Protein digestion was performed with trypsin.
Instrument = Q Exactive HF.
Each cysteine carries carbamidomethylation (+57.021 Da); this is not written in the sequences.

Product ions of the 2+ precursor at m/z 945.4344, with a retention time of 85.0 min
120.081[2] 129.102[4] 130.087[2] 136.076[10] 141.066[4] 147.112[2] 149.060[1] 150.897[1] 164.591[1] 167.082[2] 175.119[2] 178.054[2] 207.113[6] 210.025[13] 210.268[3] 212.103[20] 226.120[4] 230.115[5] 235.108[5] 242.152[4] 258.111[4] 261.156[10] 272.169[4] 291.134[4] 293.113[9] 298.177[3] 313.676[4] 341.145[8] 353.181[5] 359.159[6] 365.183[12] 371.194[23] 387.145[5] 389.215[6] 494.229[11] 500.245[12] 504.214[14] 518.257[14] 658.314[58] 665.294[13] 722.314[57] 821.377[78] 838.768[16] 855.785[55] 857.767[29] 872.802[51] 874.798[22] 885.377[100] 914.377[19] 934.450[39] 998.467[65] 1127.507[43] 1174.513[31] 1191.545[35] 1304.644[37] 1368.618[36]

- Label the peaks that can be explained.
  129.102 [y1-H2O] | 130.087 [y1-NH3] | 136.076 [imm. Y] | 141.066 [b2-H2O] | 147.112 [y1] | 212.103 [b3-H2O] | 230.115 [b3] | 261.156 [y2] | 353.181 [internal ELQ-H2O] | 371.194 [internal ELQ] | 389.215 [y3] | 500.245 [y4-H2O] | 504.214 [b5-H2O] | 518.257 [y4] | 658.314 [y6-CH4SO] | 665.294 [y5] | 722.314 [y6] | 821.377 [y7-CH4SO] | 885.377 [y7] | 998.467 [y8] | 1127.507 [y9] | 1304.644 [y11-CH4SO]

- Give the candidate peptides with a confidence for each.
  1) GTAYELQEIYGM[+15.9949]EQNK: highly likely, 95%

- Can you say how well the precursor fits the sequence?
  Using the theoretical m/z of 945.4329, one obtains an error of +1.6 ppm.

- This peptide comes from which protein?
  RING-type E3 ubiquitin transferase (CHLRE_03g173900v5, A8IE95), residues 272 to 287.